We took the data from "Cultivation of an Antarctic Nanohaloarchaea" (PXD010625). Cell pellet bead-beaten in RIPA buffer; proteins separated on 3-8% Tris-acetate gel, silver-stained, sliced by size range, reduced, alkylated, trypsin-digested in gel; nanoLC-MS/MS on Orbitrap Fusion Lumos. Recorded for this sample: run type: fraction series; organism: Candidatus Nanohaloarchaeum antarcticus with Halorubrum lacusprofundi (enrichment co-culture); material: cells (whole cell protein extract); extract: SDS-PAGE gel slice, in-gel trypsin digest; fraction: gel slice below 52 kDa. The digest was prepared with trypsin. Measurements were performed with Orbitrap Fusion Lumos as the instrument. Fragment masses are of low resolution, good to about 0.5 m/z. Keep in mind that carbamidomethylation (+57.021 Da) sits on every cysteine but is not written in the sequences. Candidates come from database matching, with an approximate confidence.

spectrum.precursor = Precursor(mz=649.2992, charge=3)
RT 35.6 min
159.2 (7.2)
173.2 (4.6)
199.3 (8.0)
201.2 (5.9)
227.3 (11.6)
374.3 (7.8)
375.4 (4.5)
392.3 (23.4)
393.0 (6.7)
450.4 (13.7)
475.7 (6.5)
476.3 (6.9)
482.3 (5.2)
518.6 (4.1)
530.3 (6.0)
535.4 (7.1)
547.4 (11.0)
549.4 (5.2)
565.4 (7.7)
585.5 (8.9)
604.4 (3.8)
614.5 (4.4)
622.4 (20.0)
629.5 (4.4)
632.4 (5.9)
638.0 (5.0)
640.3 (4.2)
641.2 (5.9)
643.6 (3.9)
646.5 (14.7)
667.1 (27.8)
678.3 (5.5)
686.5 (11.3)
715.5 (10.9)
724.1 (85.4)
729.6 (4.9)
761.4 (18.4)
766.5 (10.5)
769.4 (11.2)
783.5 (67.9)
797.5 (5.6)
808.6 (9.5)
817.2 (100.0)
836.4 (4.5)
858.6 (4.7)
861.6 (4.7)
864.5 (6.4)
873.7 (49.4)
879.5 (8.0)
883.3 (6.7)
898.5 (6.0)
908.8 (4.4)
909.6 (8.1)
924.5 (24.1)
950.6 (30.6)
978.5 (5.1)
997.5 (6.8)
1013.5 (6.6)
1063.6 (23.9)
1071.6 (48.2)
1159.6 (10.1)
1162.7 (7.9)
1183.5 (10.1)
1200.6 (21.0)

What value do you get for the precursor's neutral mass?
1944.876 Da. Working: subtract the proton mass 1.00728 from the m/z, then multiply by 3.

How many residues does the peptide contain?
The peptide has 16 residues.

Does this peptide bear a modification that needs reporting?
No reportable modification.

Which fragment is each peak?
y4 450.4; y5 565.4; y6 622.4; y7 769.4; y8 898.5; y9 1013.5; y10²⁺ 585.5; y11²⁺ 667.1; y12²⁺ 724.1; y13²⁺ 817.2; y14²⁺ 873.7; b2 201.2; b5 614.5; y5-H2O 547.4; y6-H2O 604.4; b4-H2O 482.3; b9-H2O 1159.6; a2 173.2; precursor-H2O³⁺ 643.6; immonium W 159.2

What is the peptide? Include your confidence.
EALWNYRDEFGDAFGR (0.99)

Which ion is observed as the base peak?
The peak at m/z 817.2 is y13²⁺: the last 13 residues (WNYRDEFGDAFGR), charge 2+.

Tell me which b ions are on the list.
b2 and b5.

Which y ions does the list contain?
y4, y5, y6, y7, y8, y9, y10, y11, y12, y13 and y14.